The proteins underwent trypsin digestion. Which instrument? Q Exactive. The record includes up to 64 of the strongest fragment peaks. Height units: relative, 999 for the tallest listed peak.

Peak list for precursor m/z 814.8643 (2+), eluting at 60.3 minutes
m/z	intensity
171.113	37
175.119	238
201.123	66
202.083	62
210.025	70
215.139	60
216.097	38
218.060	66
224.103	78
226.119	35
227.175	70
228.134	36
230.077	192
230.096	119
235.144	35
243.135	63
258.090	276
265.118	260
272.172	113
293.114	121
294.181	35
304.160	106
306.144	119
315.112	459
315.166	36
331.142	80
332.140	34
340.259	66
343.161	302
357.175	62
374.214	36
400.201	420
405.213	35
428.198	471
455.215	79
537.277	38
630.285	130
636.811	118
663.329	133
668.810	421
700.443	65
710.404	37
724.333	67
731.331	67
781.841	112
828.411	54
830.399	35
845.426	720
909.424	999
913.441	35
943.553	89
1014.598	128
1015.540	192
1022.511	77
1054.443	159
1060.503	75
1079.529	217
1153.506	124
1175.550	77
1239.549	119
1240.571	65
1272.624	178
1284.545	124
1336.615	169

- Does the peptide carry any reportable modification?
  Yes, the peptide carries carbamidomethylation on C4 and oxidation on M9.

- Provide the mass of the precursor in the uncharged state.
  1627.714 Da, found by subtracting 1.00728 from the m/z and multiplying the difference by 2.

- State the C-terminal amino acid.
  It is arginine (R).

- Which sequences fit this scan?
  YEPC[+57.0215]GLPQM[+15.9949]YAQR
Reliability: almost certain

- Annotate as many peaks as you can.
  y(1)+ at 175.119, a(2)+ at 265.118, b(2)+ at 293.114, internal PC[+57.0215]G at 315.112, internal C[+57.0215]GL at 331.142, y(3)+ at 374.214, internal PC[+57.0215]GL at 428.198, y(7)++ at 455.215, y(4)+ at 537.277, y(11)-CH4SO++ at 636.811, y(11)++ at 668.810, y(12)-H2O++ at 724.333, y(7)-CH4SO+ at 845.426, y(7)+ at 909.424, y(8)+ at 1022.511, y(9)+ at 1079.529, y(10)+ at 1239.549, y(11)+ at 1336.615

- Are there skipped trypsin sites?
  There are none.

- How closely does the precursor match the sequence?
  Theoretical m/z 814.8634; mass error +1.1 ppm.

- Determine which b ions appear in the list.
  b2.